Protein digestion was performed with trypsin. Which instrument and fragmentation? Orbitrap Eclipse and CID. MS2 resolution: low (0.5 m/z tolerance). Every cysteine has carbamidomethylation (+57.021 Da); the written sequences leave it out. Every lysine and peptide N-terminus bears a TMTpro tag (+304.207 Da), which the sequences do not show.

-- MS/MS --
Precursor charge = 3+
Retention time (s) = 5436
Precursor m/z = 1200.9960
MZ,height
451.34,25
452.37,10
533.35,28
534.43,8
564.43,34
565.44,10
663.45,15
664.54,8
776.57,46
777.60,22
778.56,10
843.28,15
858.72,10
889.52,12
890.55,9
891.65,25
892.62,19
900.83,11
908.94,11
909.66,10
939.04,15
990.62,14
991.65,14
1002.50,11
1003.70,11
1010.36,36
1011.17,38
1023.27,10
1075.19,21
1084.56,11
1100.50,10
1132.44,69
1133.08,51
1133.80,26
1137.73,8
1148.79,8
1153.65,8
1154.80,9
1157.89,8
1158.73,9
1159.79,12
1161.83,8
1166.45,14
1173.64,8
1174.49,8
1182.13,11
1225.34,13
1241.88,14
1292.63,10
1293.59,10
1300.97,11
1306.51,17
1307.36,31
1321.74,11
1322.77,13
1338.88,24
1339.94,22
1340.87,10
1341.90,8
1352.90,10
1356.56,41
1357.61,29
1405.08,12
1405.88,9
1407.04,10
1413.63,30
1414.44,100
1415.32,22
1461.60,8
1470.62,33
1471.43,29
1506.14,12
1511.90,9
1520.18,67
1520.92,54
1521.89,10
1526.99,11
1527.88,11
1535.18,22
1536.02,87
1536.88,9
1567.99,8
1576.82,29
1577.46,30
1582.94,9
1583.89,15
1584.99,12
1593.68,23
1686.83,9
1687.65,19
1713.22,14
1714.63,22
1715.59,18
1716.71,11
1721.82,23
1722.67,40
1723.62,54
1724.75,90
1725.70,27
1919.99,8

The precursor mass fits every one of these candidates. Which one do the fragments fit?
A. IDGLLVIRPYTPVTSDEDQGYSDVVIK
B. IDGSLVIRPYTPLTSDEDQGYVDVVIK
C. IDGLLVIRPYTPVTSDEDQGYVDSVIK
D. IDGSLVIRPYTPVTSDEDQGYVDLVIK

Answer: D

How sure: 99%
Peaks accounted for: y(1) 451.34, y(1) 13C 452.37, b(2) 533.35, b(2) 13C 534.43, y(2) 564.43, y(2) 13C 565.44, y(3) 663.45, y(3) 13C 664.54, y(4) 776.57, y(4) 13C 777.60, b(13)++ 858.72, b(6) 889.52, y(5) 891.65, y(6) 990.62, b(16)++ 1010.36, b(18)++ 1132.44, y(7) 1153.65, b(8) 1158.73, y(18)++ 1173.64, b(21)++ 1306.51, y(9) 1338.88, y(9) 13C 1339.94, y(21)++ 1356.56, b(24)-NH3++ 1461.60, y(25)++ 1535.18, y(11) 1582.94